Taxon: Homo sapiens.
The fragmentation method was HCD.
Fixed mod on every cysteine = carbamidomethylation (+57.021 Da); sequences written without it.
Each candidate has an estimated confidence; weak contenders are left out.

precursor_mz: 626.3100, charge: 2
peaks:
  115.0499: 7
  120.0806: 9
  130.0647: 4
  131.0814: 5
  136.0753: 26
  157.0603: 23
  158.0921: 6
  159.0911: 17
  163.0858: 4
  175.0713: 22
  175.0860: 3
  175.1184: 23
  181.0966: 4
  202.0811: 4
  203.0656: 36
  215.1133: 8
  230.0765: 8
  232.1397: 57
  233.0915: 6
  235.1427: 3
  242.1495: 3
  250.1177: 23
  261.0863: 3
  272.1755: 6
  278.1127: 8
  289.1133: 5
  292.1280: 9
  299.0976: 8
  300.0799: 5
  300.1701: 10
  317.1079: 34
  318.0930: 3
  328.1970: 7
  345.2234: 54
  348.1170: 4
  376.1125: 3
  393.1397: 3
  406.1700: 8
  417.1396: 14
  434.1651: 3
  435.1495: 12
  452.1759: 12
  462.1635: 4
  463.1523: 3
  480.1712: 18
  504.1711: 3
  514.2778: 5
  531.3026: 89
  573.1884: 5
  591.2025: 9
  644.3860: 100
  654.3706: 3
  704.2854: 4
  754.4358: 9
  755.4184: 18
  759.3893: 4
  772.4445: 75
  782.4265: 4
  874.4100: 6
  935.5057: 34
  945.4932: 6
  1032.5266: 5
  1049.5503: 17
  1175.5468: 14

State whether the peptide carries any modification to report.
No, there is none to report.

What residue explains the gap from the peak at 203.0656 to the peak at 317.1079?
A gap of 114.0423 fits asparagine (N), residue mass 114.0429.

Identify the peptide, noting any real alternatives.
SDNYQLWLGR
Match confidence: confident

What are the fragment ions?
136.0753 Y immonium
158.0921 y1-NH3+
159.0911 W immonium
175.0713 a2+
175.1184 y1+
202.0811 DN-CO internal
203.0656 b2+
215.1133 y2-NH3+
230.0765 DN internal
232.1397 y2+
242.1495 QL internal
250.1177 NY-CO internal
272.1755 LW-CO internal
278.1127 NY internal
289.1133 a3+
292.1280 YQ internal
299.0976 b3-H2O+
300.0799 b3-NH3+
300.1701 LW internal
317.1079 b3+
328.1970 y3-NH3+
345.2234 y3+
393.1397 DNY internal
406.1700 NYQ internal
452.1759 a4+
462.1635 b4-H2O+
480.1712 b4+
514.2778 y4-NH3+
531.3026 y4+
591.2025 b5-NH3+
644.3860 y5+
704.2854 b6-NH3+
755.4184 y6-NH3+
772.4445 y6+
935.5057 y7+
1032.5266 y8-NH3+
1049.5503 y8+

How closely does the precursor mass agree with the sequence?
Calc. m/z 626.3095, error +0.8 ppm.

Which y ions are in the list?
y1, y2, y3, y4, y5, y6, y7 and y8.

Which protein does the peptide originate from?
Kallikrein-1 (KLK1, P06870), residues 68 to 77.

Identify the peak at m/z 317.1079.
The peak at m/z 317.1079 comes from b3+, that is, the first 3 residues (SDN), charge 1+.